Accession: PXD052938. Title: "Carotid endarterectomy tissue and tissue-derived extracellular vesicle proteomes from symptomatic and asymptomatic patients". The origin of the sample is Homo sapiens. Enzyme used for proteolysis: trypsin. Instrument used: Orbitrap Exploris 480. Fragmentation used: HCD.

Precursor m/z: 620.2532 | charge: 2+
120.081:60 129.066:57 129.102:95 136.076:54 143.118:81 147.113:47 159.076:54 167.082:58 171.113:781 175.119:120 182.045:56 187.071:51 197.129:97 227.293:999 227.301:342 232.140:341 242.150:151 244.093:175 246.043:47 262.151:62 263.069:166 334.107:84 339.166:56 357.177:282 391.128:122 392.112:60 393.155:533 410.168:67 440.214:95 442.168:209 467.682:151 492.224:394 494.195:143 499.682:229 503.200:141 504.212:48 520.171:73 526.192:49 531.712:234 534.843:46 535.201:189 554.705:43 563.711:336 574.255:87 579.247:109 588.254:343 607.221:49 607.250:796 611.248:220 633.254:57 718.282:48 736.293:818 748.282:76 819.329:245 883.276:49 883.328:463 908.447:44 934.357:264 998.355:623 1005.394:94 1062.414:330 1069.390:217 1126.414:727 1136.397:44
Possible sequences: unidentified
Measured neutral mass: 1238.492 Da